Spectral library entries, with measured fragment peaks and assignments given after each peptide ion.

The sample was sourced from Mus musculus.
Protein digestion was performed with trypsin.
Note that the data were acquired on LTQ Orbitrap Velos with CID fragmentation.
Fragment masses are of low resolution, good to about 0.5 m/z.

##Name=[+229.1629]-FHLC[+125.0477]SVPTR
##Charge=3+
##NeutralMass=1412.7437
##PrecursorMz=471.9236
# Ion m/z;RelativeIntensity;annotation
243.6;48;
257.6;77;b2²⁺
299.1;102;
314.2;141;b3²⁺
342.2;44;
357.7;39;
373.2;275;y3
377.3;33;b1
383.3;68;
412.8;82;
414.3;376;
427.4;135;
428.3;234;b4²⁺
433.9;227;
436.4;110;
441.5;34;
444.3;76;
450.8;113;y7²⁺
454.5;63;
457.7;42;
462.7;127;b5-H2O²⁺
463.3;1000;
465.9;58;
486.4;75;a2
498.4;33;
507.3;49;
512.3;154;b6-H2O²⁺
514.3;419;b2
515.3;61;b2 iso1
517.8;49;
528.3;106;
542.0;166;
543.1;34;
550.4;83;
559.3;289;y5
627.4;294;b3
628.4;55;b3 iso1
714.5;67;
787.3;222;y6
788.4;33;y6 iso1
$$$$
Match confidence: near certain

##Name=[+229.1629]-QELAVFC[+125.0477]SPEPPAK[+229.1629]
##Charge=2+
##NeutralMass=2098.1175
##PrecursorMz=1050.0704
# Ion m/z;RelativeIntensity;annotation
376.3;75;y1
487.4;184;b2
544.4;121;y3
600.3;180;b3
601.4;97;
641.4;1000;y4
642.4;502;y4 iso1
643.4;81;
671.4;357;b4
672.4;184;b4 iso1
770.4;427;y5 or b5
771.4;301;
867.5;257;y6
868.5;211;
917.5;249;b6
918.5;222;
954.5;169;y7
955.5;117;y7 iso1
1145.5;118;b7
1146.5;177;
1182.5;229;y8
1183.5;187;y8 iso1
1232.6;206;b8
1233.5;196;b8 iso1
1329.6;298;y9 or b9
1330.6;481;
1331.6;94;
1428.7;105;y10
1429.7;214;
1430.6;65;
1458.6;358;b10
1459.6;845;
1460.6;159;
1461.6;77;
1499.6;85;y11
1500.7;170;
1613.8;98;
1724.8;69;y13-NH3
1742.8;67;
1944.8;85;
$$$$
Match confidence: near certain